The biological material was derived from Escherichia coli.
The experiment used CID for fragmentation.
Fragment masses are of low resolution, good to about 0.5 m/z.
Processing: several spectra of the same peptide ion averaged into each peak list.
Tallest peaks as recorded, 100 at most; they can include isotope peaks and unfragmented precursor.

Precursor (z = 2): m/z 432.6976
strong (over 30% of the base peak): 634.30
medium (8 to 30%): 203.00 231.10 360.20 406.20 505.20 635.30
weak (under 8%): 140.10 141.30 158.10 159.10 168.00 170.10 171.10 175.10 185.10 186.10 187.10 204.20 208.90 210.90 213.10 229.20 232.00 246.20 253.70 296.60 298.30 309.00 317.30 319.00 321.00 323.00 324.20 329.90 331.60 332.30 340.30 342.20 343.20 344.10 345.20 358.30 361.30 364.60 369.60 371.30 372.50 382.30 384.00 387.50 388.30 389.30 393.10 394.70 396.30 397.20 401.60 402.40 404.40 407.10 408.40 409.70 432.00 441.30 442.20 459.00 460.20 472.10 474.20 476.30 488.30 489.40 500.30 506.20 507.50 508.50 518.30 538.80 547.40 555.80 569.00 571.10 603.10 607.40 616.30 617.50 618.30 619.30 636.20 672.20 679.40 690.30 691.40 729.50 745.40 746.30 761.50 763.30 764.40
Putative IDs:
1. TEEVC(+57.02)AR: firm, 99%
Molecular formula: C33H57N11O14S | Backbone bonds with an ion: 3 of 6 | From protein: Triosephosphate isomerase (tpiA, P0A858) | Organism: Escherichia coli | Order not fixed by the main ion series: T1-E2, C5-R7
Fragment annotation: 203.00 [a2]; 213.10 [b2-H2O]; 231.10 [b2]; 342.20 [b3-H2O]; 360.20 [b3]; 361.30 [b3 M+1]; 406.20 [y3]; 407.10 [y3 M+1]; 505.20 [y4]; 506.20 [y4 M+1]; 616.30 [y5-H2O]; 634.30 [y5]; 635.30 [y5 M+1]